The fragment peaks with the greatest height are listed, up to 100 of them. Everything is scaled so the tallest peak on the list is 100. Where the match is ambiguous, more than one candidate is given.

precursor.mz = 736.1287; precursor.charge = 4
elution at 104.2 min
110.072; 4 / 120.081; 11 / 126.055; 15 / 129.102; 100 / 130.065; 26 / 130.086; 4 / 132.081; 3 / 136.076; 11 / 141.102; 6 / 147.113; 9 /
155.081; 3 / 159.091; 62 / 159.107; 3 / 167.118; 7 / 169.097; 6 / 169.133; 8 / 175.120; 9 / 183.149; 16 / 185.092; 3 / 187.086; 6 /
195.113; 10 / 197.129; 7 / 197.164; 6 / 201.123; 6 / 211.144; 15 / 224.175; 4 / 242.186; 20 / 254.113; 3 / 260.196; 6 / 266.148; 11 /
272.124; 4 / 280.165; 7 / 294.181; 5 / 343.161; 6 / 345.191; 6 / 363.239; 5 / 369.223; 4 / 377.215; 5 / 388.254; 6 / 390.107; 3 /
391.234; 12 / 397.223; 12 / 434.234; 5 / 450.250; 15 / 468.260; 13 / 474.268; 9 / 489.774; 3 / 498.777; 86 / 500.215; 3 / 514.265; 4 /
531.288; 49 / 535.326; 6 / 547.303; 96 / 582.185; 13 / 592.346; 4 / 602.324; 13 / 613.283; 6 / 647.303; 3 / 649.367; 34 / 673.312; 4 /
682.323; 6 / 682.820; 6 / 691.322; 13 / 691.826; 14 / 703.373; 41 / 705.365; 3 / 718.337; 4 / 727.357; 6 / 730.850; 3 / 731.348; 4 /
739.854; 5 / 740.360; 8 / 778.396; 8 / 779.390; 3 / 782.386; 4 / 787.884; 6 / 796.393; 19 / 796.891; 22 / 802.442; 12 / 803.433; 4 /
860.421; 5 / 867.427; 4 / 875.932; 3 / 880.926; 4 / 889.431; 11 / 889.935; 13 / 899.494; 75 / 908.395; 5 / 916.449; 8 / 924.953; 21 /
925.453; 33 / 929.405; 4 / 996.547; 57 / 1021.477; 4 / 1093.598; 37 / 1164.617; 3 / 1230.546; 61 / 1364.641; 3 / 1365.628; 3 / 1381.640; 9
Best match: KKDFC[Carbamidomethyl]NDLSTTAPLWAPPPVTAPGTTR
Probability: 0.99
Mods: carbamidomethylation on C5
Theoretical neutral mass: 2940.4804 Da
Precursor mass error: +1.8 ppm
Bond coverage: 17 of 26
Protein: CD177 antigen (Cd177, Q8R2S8)
Residues: 484-510
Species: Mus musculus
Residues whose order the peaks leave open: D3-D7, S9-A12
Interpreted peaks: [(175.12, "y1"), (377.22, "y3"), (434.23, "y4"), (531.29, "y5"), (266.15, "y5²⁺"), (602.32, "y6"), (703.37, "y7"), (802.44, "y8"), (899.49, "y9"), (450.25, "y9²⁺"), (996.55, "y10"), (498.78, "y10²⁺"), (1093.60, "y11"), (547.30, "y11²⁺"), (129.10, "b2²⁺"), (908.40, "b7"), (1021.48, "b8"), (1381.64, "b12"), (691.32, "b12²⁺"), (739.85, "b13²⁺"), (796.39, "b14²⁺"), (889.43, "b15²⁺"), (924.95, "b16²⁺"), (514.27, "y5-NH3"), (489.77, "y10-H2O²⁺"), (682.32, "b12-H2O²⁺"), (730.85, "b13-H2O²⁺"), (787.88, "b14-NH3²⁺"), (880.93, "b15-NH3²⁺"), (141.10, "internal-AP-CO"), (155.08, "internal-PG"), (167.12, "internal-PP-CO"), (169.10, "internal-AP"), (169.13, "internal-PV-CO"), (183.15, "internal-PL-CO"), (195.11, "internal-PP"), (197.13, "internal-PV"), (201.12, "internal-LS"), (211.14, "internal-PL"), (294.18, "internal-PPV"), (343.16, "internal-NDL"), (390.11, "internal-C[Carbamidomethyl]ND"), (391.23, "internal-PPPV"), (397.22, "internal-PLW"), (468.26, "internal-APLW"), (120.08, "Imm-F"), (159.09, "Imm-W"), (682.82, "b12-H2O²⁺ M+1"), (691.83, "b12²⁺ M+1"), (731.35, "b13-H2O²⁺ M+1"), (740.36, "b13²⁺ M+1"), (796.89, "b14²⁺ M+1"), (889.94, "b15²⁺ M+1"), (925.45, "b16²⁺ M+1")]

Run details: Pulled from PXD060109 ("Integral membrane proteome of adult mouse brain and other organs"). The sample originates from Mus musculus. Cleavage enzyme: trypsin.